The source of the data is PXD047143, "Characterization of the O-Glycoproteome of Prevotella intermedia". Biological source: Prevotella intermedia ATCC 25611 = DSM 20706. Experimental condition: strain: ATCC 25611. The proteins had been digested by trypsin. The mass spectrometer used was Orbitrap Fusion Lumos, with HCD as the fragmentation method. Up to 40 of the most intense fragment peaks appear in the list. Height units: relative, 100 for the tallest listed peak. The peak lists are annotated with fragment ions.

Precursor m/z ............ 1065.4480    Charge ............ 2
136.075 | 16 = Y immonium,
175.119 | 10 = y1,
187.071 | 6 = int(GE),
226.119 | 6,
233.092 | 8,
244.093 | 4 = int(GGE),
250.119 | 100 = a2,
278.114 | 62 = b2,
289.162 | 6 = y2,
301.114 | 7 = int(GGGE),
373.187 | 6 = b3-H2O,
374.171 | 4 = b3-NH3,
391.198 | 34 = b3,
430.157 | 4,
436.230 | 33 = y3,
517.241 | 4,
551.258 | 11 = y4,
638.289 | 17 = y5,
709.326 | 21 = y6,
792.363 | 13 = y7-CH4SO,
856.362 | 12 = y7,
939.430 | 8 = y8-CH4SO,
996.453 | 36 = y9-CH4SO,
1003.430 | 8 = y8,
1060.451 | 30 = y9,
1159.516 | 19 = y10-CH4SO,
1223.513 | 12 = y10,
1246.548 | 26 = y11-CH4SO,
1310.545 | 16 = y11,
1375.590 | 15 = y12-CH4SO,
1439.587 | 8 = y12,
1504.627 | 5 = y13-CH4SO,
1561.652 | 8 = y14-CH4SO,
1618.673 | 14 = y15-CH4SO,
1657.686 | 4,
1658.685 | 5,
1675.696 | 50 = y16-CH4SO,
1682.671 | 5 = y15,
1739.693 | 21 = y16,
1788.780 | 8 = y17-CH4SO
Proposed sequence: NYIGGGEESYGFM(ox)ASDFNR
Match confidence: 0.99
Also possible: none found
Chemical formula: C92H128N24O33S
Calculated monoisotopic mass: 2128.8796 Da
Bond coverage: 15 of 18
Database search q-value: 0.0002
Observed mass: 2128.881 Da
Stretches of unproven order: N1-Y2, G5-E7